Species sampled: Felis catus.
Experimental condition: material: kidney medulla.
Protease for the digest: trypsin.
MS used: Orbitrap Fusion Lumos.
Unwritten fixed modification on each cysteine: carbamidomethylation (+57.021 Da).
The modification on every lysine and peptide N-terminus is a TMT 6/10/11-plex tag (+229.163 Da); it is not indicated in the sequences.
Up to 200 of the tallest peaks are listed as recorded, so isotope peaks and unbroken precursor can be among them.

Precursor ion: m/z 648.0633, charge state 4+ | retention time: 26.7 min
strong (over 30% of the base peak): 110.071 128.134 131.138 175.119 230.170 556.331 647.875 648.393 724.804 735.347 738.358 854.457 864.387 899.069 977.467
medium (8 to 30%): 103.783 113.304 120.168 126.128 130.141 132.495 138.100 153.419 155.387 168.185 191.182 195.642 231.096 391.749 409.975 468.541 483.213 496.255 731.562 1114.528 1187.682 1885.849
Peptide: ASPAPGSGHPDGSGAHLEMNSLDR
Confidence: 90%
Chemical formula: C104[13C]4H170N33[15N]O38S
Calculated mass: 2588.2241 Da
Error: +0.0 ppm
Explained intensity: 52%
Bond coverage: 8 of 23
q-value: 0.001
Protein: Translocase of outer mitochondrial membrane 70 (TOMM70, A0ABI7X7H0)
Residues: 91-114
Protein's organism: Felis catus
Residues the ladder does not order: A1-A4, P5-G8, P10-A15, M19-D23
Annotated peaks: H immonium 110.071, reporter 126.128, reporter 128.134, reporter 130.141, reporter 131.138, y1 175.119, tag ion 230.170, b9^2 496.255, b4 556.331, y6 735.347, b15^2 738.358, b8 854.457, y7 864.387, y8 977.467, y9 1114.528